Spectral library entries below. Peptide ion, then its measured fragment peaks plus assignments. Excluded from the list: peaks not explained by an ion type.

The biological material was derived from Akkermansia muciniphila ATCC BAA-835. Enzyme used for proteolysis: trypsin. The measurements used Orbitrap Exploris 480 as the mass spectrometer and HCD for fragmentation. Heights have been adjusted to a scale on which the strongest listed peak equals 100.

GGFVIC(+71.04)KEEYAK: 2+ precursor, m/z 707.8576
120.081 62 imm. F
129.102 16 y1-H2O
130.086 12 y1-NH3
136.075 10 imm. Y
147.113 25 y1
185.165 5 internal VI-CO
200.139 3 y2-H2O
213.159 2 internal VI
218.150 19 y2
219.149 7 internal FV-CO
234.124 3 a3
247.144 3 internal FV
260.142 2 internal IC(+71.04)-CO
262.118 73 b3
288.137 4 internal IC(+71.04)
303.148 7 internal C(+71.04)K
304.166 2 internal GFV
333.192 32 a4
361.187 48 b4
381.213 15 y3
422.155 2 internal EEY
432.190 2 internal C(+71.04)KE
446.276 8 a5
471.223 13 y7^2
474.270 9 b5
492.246 3 y4-H2O
510.255 11 y4
517.750 1 b9^2
527.765 23 y8^2
550.249 3 internal KEEY
561.233 5 internal C(+71.04)KEE
577.299 23 y9^2
620.324 2 a6
621.287 7 y5-H2O
639.298 17 y5
648.316 5 b6
650.833 11 y10^2
679.345 5 y11^2
698.848 4 prec-H2O^2
749.389 2 y6-H2O
767.393 28 y6
776.412 1 b7
887.451 2 b8-H2O
905.456 9 b8
923.430 4 y7-H2O
941.439 100 y7
1034.497 19 b9
1054.524 90 y8
1153.591 19 y9
1197.561 8 b10
1268.597 7 b11
Certainty: good, 90%

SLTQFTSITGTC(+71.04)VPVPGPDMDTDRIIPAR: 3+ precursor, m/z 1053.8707
101.071 4 imm. Q
173.128 19 a2
175.119 6 y1
201.123 15 b2
284.160 7 b3-H2O
302.170 6 b3
343.209 10 y3
359.171 3 internal TQF-H2O
377.181 7 internal TQF
412.220 11 b4-H2O
430.232 7 b4
471.279 3 y8^2
478.232 3 internal TQFT
549.306 5 a5
559.287 8 b5-H2O
560.280 4 b5-NH3
569.380 3 y5
577.298 11 b5
594.315 9 y10^2
643.316 4 y11-NH3^2
660.335 8 b6-H2O
678.344 8 b6
700.350 3 y12^2
700.853 4 y12^2 13C
725.479 11 y6
728.862 4 y13^2
747.367 7 b7-H2O
765.377 3 b7
768.882 6 y14-NH3^2
777.391 86 y14^2
777.892 100 y14^2 13C
826.927 3 y15^2
827.425 3 y15^2 13C
860.451 9 b8-H2O
875.455 57 y16^2
875.953 88 y16^2 13C
878.461 3 b8
924.989 9 y17^2
925.487 17 y17^2 13C
941.555 8 y8
961.494 3 b9-H2O
962.501 3 b9-NH3
979.513 4 b9
1012.011 13 y18^2
1012.511 25 y18^2 13C
1036.515 3 b10
1062.547 9 y19^2
1082.542 5 y20-NH3^2
1091.058 31 y20^2
1119.567 3 b11-H2O
1132.571 3 y21-H2O^2
1133.062 8 y21-NH3^2
1141.579 46 y21^2
1187.620 7 y10
1198.111 10 y22^2
1233.116 5 y23-NH3^2
1241.628 16 y23^2
1283.647 6 y24-NH3^2
1284.618 3 y11-H2O
1292.157 17 y24^2
1365.699 9 y25^2
Certainty: good, 90%

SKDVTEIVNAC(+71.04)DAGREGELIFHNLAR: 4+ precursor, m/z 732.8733
110.071 17 imm. H
120.081 23 imm. F
175.119 14 y1
187.108 19 internal DV-CO
198.123 12 b2-H2O
199.108 11 b2-NH3
203.103 9 internal TE-CO
215.102 13 internal DV
216.134 55 b2
231.097 34 internal TE
305.675 20 y5^2
313.151 11 b3-H2O
316.150 8 internal DVT
331.161 45 b3
344.181 20 internal TEI
379.209 26 y6^2
402.236 13 a4
430.230 33 b4
435.750 8 y7^2
443.253 9 internal VTEI
445.192 21 internal DVTE
473.283 26 y4
492.292 10 y8^2
528.288 9 y14^3
531.281 10 b5
610.341 47 y5
648.325 8 y17^3
660.317 19 b6
686.339 20 y18^3
719.363 22 y19^3
728.378 14 prec-H2O^4
728.618 20 prec-NH3^4
728.870 21 prec-NH3^4 13C
756.408 11 y13^2
757.057 18 y20^3
757.405 77 y6
773.405 30 b7
791.926 26 y14^2
800.080 11 y21^3
833.755 33 y22^3
849.439 21 y15^2
866.783 9 y23^3
870.492 13 y7
872.481 14 b8
905.120 16 y24^3
905.449 46 y24^3 13C
936.461 53 y16^2
971.980 47 y17^2
973.457 26 b18^2
1020.489 14 y18-NH3^2
1020.994 23 b19-H2O^2
1029.007 100 y18^2
1070.029 8 y19-NH3^2
1078.543 83 y19^2
1086.541 11 b20^2
1135.085 32 y20^2
1199.605 13 y21^2
1250.122 11 y22^2
1250.630 20 y22^2 13C
Certainty: good, 90%

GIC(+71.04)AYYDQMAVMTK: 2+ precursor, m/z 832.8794
101.071 6 imm. Q
104.053 14 imm. M
129.102 34 y1-H2O
130.086 7 y1-NH3
136.076 23 imm. Y
143.118 40 a2
147.113 15 y1
171.113 19 b2
218.096 27 internal C(+71.04)A-CO
230.149 5 y2-H2O
246.090 39 internal C(+71.04)A
248.160 23 y2
345.159 36 b3
379.201 51 y3
407.155 6 internal YDQ
409.154 34 internal C(+71.04)AY
416.196 10 b4
446.168 8 internal DQMA
478.272 26 y4
549.307 27 y5
551.264 11 a5
579.263 5 b5
680.348 20 y6
808.403 24 y7
923.437 59 y8
1086.497 100 y9
1249.559 86 y10
1320.594 52 y11
1494.638 15 y12
Certainty: good, 90%